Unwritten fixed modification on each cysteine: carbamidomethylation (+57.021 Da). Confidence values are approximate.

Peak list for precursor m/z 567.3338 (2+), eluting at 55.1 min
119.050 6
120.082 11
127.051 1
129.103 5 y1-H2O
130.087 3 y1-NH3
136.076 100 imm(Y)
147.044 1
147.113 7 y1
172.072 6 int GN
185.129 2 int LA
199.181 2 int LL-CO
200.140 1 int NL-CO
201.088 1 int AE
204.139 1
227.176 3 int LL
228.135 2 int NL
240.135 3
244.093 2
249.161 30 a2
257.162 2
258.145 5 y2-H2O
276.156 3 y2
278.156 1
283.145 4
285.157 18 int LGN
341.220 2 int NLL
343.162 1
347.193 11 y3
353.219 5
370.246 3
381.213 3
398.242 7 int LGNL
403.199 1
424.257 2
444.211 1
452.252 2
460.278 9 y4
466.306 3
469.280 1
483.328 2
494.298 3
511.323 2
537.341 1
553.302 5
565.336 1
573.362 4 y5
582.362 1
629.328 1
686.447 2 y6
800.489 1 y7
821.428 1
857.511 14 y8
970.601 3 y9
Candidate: YLGNLLLAEK
P(correct): 0.99
Other possibilities: none close
Elemental formula: C53H88N12O15; Cleavages seen: 9 of 9; Protein match: Tyrosine phenol-lyase (tpl, A0A0B7GY79); Observed mass: 1132.653 Da; Residues the ladder does not order: none

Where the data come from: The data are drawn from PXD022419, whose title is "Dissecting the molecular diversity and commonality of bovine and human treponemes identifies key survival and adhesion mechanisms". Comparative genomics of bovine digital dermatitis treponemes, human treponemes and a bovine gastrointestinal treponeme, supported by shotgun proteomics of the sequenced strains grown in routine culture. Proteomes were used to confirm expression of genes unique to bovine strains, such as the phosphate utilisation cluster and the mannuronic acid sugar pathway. Experimental condition: material: cell pellet. Digestion of the proteins employed trypsin. Instrument of acquisition: Q Exactive.